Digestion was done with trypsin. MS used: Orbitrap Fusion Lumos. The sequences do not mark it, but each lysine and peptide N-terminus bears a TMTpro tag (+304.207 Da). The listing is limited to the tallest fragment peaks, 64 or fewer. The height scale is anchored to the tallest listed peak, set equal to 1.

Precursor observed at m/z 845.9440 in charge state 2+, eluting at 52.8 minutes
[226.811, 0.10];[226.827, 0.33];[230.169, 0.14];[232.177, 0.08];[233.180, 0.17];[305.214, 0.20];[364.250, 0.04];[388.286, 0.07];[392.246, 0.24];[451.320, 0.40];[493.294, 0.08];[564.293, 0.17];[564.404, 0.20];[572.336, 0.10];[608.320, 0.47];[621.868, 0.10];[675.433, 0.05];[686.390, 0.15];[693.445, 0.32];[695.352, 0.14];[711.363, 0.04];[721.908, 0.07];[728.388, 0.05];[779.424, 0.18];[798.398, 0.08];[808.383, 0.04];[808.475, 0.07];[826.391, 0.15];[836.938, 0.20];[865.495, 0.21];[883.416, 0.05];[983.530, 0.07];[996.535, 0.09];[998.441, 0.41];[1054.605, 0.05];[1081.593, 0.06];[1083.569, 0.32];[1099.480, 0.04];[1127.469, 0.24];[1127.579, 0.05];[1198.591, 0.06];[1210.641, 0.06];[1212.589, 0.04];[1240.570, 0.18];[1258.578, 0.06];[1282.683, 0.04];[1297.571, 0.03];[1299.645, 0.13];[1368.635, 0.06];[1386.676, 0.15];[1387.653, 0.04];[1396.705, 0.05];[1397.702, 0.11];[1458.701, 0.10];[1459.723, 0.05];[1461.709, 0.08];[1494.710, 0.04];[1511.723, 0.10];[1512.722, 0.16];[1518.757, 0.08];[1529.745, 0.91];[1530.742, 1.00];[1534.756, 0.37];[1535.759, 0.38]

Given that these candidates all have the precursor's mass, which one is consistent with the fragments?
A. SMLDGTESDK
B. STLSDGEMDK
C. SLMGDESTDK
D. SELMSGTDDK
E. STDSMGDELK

The answer is E, STDSMGDELK.

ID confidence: firm
Interpreted peaks: 305.214 -> tag ion, 364.250 -> a1, 392.246 -> b1, 451.320 -> y1, 493.294 -> b2, 564.404 -> y2, 608.320 -> b3, 675.433 -> y3-H2O, 693.445 -> y3, 695.352 -> b4, 798.398 -> a5, 808.383 -> b5-H2O, 808.475 -> y4, 826.391 -> b5, 836.938 -> p-H2O^2+, 865.495 -> y5, 883.416 -> b6, 996.535 -> y6, 998.441 -> b7, 1083.569 -> y7, 1198.591 -> y8, 1240.570 -> b9, 1299.645 -> y9